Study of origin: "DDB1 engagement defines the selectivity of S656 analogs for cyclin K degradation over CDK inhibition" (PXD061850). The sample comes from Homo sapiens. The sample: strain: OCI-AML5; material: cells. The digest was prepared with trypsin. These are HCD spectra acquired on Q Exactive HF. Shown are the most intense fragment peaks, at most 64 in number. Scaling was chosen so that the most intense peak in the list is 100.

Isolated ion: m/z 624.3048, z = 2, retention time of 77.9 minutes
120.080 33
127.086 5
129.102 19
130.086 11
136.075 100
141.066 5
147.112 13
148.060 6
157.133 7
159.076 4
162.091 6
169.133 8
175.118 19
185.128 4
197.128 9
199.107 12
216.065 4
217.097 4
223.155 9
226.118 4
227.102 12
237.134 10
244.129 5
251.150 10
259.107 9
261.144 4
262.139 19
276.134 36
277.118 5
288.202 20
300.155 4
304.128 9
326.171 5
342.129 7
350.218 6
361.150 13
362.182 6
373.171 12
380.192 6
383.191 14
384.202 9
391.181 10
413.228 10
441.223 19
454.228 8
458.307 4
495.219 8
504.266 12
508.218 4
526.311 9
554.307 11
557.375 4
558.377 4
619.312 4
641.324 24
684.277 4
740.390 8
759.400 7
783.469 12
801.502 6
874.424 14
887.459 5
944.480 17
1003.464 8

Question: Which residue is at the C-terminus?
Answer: Lysine, symbol K.

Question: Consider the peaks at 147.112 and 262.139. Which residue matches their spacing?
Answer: The gap equals 115.027 and corresponds to aspartate (D), which has a residue mass of 115.027.

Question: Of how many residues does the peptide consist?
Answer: Peptide length = 10 residues.

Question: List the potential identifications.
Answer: (+26.02)-NYGFVHIEDK, probability 0.90

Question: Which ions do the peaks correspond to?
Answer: immonium F = 120.080, y1-H2O+ = 129.102, y1-NH3+ = 130.086, immonium Y = 136.075, b1+ = 141.066, y1+ = 147.112, internal HI-CO = 223.155, internal VH = 237.134, y2-H2O+ = 244.129, internal HI = 251.150, y2+ = 262.139, a2+ = 276.134, b2+ = 304.128, internal VHI = 350.218, b3+ = 361.150, internal HIE-H2O = 362.182, y3-H2O+ = 373.171, internal HIE = 380.192, internal FVH = 384.202, y3+ = 391.181, internal GFVH = 441.223, internal HIED = 495.219, y4+ = 504.266, b4+ = 508.218, y5+ = 641.324, y6+ = 740.390, y7+ = 887.459, y8+ = 944.480

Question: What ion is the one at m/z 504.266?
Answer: Ion y4+ is the peak at m/z 504.266: the last 4 residues (IEDK), charge 1+.